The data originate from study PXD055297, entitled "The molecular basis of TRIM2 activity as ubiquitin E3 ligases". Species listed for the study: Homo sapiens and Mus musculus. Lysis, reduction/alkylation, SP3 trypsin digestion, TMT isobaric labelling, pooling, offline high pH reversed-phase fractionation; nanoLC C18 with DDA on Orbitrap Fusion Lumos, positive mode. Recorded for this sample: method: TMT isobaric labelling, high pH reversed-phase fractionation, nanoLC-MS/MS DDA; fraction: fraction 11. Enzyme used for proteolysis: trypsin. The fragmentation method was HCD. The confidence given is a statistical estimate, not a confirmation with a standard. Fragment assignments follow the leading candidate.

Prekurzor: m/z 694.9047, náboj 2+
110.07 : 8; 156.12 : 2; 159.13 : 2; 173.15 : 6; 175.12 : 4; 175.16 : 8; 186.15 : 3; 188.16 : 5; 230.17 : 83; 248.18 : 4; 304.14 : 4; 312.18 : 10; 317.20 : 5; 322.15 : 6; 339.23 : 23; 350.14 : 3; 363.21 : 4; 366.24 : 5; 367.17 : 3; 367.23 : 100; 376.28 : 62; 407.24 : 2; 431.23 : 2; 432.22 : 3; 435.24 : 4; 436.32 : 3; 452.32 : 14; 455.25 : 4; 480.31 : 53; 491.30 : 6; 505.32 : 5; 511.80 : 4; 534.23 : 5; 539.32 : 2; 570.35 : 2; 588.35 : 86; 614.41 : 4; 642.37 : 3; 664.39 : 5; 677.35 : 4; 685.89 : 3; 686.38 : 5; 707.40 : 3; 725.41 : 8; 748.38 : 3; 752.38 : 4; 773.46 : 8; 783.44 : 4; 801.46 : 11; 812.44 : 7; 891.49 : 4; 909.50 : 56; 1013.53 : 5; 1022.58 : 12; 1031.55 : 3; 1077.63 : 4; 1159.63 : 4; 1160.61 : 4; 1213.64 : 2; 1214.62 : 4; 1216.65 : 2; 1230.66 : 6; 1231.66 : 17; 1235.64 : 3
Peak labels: 367.23 = b1; 588.35 = y3; 230.17 = cleaved tag; 376.28 = y1; 909.50 = y6; 480.31 = b2; 339.23 = a1; 452.32 = a2; 1022.58 = y7; 801.46 = b5; 725.41 = y4; 110.07 = imm(H); 773.46 = a5; 812.44 = y5; 322.15 = PSH internal; 491.30 = y2; 1013.53 = b7; 664.39 = b4; 534.23 = PSHPD internal; 304.14 = PSH-H2O internal; 891.49 = y6-H2O; 511.80 = y7++; 455.25 = y6++; 435.24 = LPSH internal; 363.21 = y4++; 783.44 = b5-H2O; 350.14 = HPD internal; 685.89 = precursor-H2O++; 707.40 = y4-H2O; 570.35 = y3-H2O
Putative peptide: [TMT6plex]-HLPSHPDK[TMT6plex]
How sure: 99%
Mods: a TMT 6/10/11-plex tag on the N-terminus and a TMT 6/10/11-plex tag on K8 | Elemental formula: C57[13C]8H103N15[15N]2O16 | Calculated monoisotopic mass: 1387.7978 Da | Precursor error: -2.1 ppm | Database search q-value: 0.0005 | Species: Mus musculus | Neutral mass: 1387.795 Da